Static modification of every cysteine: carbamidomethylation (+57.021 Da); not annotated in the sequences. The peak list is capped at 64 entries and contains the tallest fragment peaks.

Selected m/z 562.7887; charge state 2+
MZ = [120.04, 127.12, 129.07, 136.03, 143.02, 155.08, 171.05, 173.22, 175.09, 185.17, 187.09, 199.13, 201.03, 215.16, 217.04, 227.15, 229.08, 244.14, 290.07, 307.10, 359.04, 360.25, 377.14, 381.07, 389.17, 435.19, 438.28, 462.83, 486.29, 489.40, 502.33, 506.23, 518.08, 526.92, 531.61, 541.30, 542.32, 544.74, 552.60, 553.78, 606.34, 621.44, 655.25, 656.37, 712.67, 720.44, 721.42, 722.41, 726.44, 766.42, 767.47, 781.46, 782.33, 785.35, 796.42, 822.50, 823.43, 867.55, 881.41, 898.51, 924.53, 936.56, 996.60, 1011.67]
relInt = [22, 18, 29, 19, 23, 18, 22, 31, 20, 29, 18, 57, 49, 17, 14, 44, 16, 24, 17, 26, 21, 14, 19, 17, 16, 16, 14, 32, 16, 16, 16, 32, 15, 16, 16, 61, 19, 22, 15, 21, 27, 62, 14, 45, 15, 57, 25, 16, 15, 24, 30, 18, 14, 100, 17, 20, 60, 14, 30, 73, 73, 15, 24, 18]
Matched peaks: [(185.17, "y1 +R[+10.0083]"), (435.19, "y3 +LH"), (506.23, "y4 +A"), (621.44, "y5 +D"), (720.44, "y6 +V"), (867.55, "y7 +F"), (924.53, "y8 +G"), (462.83, "y8 2+"), (201.03, "b2 +AE"), (486.29, "b5-H2O"), (785.35, "b8-H2O"), (173.22, "a2"), (377.14, "a4"), (553.78, "prec-H2O 2+"), (120.04, "imm(F)"), (721.42, "y6 13C")]
Match: AEGFVDALHR[+10.0083] (confident, 99%)
Formula: C43[13C]6H75N11[15N]4O15
Calculated mass: 1123.5650 Da
Mass error: -1.9 ppm
Bond coverage: 7 of 9
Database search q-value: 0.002
Protein: Far upstream element-binding protein 3 (FUBP3, Q96I24)

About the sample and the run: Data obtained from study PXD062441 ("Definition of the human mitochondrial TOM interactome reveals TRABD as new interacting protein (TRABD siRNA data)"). Sampled organism(s): Homo sapiens. Recorded for this sample: strain: HEK293 Flp-In T-REx; material: whole cell lysate; medium: SILAC DMEM high glucose with 10% dialyzed FBS; time: 72 h after siRNA transfection; silac mix: TRABD siRNA versus non-targeting siRNA. The digest was prepared with trypsin. Acquired on Orbitrap Ascend with HCD. Fragment tolerance: 0.5 m/z.